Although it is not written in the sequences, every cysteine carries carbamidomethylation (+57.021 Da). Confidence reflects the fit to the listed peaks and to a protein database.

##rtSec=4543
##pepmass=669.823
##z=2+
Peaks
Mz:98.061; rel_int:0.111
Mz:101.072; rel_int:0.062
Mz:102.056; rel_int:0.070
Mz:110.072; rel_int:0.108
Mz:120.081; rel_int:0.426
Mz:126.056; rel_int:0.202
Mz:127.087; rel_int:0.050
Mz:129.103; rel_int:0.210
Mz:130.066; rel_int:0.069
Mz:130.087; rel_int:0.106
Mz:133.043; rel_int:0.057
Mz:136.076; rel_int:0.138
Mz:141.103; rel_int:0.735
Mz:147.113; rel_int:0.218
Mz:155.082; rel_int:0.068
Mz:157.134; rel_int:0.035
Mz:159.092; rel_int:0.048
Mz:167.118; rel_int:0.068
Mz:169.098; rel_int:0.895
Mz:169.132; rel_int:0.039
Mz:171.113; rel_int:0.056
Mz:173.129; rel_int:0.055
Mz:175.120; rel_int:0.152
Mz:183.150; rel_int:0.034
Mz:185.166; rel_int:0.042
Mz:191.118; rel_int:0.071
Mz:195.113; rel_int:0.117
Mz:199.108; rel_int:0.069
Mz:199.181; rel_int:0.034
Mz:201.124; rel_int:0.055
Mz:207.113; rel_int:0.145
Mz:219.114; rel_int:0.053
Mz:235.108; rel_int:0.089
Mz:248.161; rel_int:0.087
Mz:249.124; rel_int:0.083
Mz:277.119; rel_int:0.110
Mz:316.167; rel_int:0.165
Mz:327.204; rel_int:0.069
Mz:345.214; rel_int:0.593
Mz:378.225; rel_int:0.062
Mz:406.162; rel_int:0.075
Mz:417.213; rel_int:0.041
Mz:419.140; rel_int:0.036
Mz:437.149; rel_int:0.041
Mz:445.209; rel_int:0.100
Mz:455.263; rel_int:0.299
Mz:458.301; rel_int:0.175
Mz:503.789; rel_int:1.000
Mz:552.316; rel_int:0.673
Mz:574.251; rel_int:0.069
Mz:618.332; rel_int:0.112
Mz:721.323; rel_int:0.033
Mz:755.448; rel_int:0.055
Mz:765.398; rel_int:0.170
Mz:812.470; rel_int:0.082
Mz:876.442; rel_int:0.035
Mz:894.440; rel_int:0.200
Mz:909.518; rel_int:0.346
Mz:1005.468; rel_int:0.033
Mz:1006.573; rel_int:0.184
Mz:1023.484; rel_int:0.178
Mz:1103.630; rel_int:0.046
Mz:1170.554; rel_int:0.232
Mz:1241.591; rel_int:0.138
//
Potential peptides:
1. PAFEEFCLPTK (confidence 99%)
Modified residues: only the fixed ones | Elemental formula: C62H91N13O18S | Bonds covered: 10 of 10 | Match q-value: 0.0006 | Precursor neutral mass: 1337.631 Da | Residues whose order the peaks leave open: none
Annotation: 102.056 (imm(E)); 120.081 (imm(F)); 129.103 (y1-H2O); 130.087 (y1-NH3); 133.043 (imm(C(cam))); 141.103 (a2); 147.113 (y1); 169.098 (b2); 171.113 (internal PT-CO); 191.118 (internal AF-CO); 199.108 (internal PT); 219.114 (internal AF); 248.161 (y2); 249.124 (internal FE-CO); 277.119 (internal FE); 316.167 (b3); 327.204 (y3-H2O); 345.214 (y3); 406.162 (internal FEE); 417.213 (a4); 419.140 (internal EFC-H2O); 437.149 (internal EFC); 445.209 (b4); 458.301 (y4); 574.251 (b5); 618.332 (y5); 721.323 (b6); 765.398 (y6); 894.440 (y7); 1005.468 (y8-H2O); 1023.484 (y8); 1170.554 (y9); 1241.591 (y10)

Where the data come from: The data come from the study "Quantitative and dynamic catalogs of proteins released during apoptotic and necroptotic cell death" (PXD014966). The sample was prepared from Homo sapiens. The protein sample was treated with trypsin for digestion. Fragmentation was carried out by HCD.